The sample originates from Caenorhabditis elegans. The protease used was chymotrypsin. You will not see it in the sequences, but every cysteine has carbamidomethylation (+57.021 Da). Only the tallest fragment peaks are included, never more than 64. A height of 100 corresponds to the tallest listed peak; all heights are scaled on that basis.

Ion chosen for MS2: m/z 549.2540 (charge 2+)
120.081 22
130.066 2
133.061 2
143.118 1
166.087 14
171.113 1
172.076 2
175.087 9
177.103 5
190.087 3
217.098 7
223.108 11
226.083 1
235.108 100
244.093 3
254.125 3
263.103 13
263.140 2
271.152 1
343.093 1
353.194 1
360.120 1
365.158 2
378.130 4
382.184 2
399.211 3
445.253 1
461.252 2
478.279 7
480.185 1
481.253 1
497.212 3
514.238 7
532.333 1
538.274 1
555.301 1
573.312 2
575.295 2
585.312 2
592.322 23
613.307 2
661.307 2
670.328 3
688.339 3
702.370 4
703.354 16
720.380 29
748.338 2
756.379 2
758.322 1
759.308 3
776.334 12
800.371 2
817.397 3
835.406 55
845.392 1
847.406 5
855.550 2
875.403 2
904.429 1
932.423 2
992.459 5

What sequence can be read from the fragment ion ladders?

Precursor at m/z 549.2540 and 2+, hence neutral mass 1096.493 Da.

The y series goes from the C-terminus, and its starting value is water plus a proton (19.018):
y1 166.087: +147.069 = F
y2 223.108: +57.021 = G
y4 478.279: +255.171 = perhaps R + V (order unknown)
y5 592.322: +114.043 = N
y6 720.380: +128.058 = Q
y7 835.406: +115.026 = D
Difference between MH+ and the last y ion: 262.09 = perhaps D + F, or M + M (order unknown)

We read the b series from the N-terminus, starting from a proton (1.007):
b2 263.103: +262.096 = perhaps D + F, or M + M (order unknown)
b3 378.130: +115.027 = D
b 776.334: +398.204 = a stretch that the mass alone does not identify
b 875.403: +99.069 = V
b 932.423: +57.020 = G
(MH+ - H2O) less the final b ion: 147.07 = F

From b 776.334, y 478.279 and the neutral mass: 156.10 = R

From these steps alone: {262.096}DQNRVGF.

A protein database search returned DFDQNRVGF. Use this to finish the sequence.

DF weighs 262.095, for the gap of 262.096.
The peptide's calculated mass is 1096.494 Da.

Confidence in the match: 99%
Ion assignments:
- 166.087: y1
- 223.108: y2
- 478.279: y4
- 592.322: y5
- 720.380: y6
- 835.406: y7
- 263.103: b2
- 378.130: b3
- 776.334: b6
- 875.403: b7
- 932.423: b8
- 461.252: y4-NH3
- 575.295: y5-NH3
- 703.354: y6-NH3
- 817.397: y7-H2O
- 360.120: b3-H2O
- 758.322: b6-H2O
- 759.308: b6-NH3
- 235.108: a2
- 748.338: a6
- 847.406: a7
- 904.429: a8
- 244.093: int. DQ
- 271.152: int. NR
- 399.211: int. QNR
- 514.238: int. DQNR
- 120.081: imm(F)